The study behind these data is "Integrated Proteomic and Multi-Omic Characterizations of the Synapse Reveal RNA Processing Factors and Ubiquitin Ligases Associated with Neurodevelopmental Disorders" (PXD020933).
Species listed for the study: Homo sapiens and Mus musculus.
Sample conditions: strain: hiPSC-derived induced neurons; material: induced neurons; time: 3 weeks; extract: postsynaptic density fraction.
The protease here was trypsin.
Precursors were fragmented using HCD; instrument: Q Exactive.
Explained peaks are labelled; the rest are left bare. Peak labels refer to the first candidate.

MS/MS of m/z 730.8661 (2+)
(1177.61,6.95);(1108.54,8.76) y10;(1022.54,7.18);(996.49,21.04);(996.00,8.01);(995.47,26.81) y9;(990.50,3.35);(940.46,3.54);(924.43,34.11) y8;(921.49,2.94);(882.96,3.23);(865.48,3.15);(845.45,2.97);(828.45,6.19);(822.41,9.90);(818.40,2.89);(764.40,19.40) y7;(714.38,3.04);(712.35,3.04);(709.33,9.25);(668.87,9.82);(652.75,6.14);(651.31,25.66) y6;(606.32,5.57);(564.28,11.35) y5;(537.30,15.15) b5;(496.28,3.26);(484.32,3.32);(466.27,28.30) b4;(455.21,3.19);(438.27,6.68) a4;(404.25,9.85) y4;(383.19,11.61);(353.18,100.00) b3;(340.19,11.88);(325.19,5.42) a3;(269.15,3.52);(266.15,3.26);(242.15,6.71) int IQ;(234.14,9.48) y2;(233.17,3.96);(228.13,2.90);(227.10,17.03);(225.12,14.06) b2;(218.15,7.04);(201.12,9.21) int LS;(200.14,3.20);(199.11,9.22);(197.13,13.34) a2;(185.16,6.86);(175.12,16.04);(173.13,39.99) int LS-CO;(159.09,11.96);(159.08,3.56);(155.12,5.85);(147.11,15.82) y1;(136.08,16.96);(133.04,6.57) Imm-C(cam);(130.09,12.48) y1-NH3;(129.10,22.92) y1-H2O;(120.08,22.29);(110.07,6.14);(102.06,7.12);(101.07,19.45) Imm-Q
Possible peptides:
  [Gln->pyro-Glu]-QIQLAC[Carbamidomethyl]LSC[Carbamidomethyl]GLSK [99%]
Modified residues: cyclisation to pyroglutamate on the N-terminus, carbamidomethylation on C6 and carbamidomethylation on C9
Molecular formula: C61H105N17O20S2
Monoisotopic mass: 1459.7163 Da
Matched intensity: 61%
Bond coverage: 10 of 12
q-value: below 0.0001
Neutral mass: 1459.718 Da
Residues whose order the peaks leave open: Q1-I2, G10-L11